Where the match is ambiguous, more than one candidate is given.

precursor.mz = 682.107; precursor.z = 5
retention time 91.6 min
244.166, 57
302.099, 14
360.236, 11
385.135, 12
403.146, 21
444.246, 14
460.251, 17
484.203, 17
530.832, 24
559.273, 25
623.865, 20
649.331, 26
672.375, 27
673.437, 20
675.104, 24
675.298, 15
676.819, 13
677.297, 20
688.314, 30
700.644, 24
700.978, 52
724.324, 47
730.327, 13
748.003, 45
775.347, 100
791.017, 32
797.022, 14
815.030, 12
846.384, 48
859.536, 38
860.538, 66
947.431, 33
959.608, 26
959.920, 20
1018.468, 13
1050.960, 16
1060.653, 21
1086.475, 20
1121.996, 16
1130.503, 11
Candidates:
- QAAAEENQEHKEHMGQVEAAAEATASEDAEPK (good, 90%)
Chemical formula: C138H216N42O57S
Monoisotopic mass: 3405.5015 Da
Bonds covered: 11 of 31
Source protein: SD02803p (fmt, Q95R81)
Protein positions: 499-530
Measured neutral mass: 3405.499 Da
Residues the ladder does not order: Q1-K11, E12-A20, A29-E30, P31-K32
What each peak is:
| m/z | ion |
|---|---|
| 775.35 | y(7) |
| 244.17 | y(2) |
| 846.38 | y(8) |
| 724.32 | y(21)+++ |
| 947.43 | y(9) |
| 688.31 | y(6) |
| 559.27 | y(5) |
| 1086.48 | b(20)-NH3++ |
| 1122.00 | b(21)-NH3++ |
| 1050.96 | b(19)-NH3++ |
| 797.02 | b(22)+++ |
| 444.25 | y(4) |
| 730.33 | b(20)+++ |
| 1018.47 | y(10) |
| 1130.50 | b(21)++ |
Apparently also in the isolation window: DGETVSVTLVGKR (2+, m/z 680.87): b(3) 302.10, y(3) 360.24, b(4) 403.15, y(6) 673.44, y(8) 859.54

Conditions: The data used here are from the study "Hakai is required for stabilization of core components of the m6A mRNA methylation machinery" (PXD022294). Biological source: Drosophila melanogaster. Experimental condition: strain: S2R+; material: cells; genotype: control knockdown (lacZ dsRNA). The peptides come from proteins digested with trypsin. Instrument: Q Exactive Plus, HCD.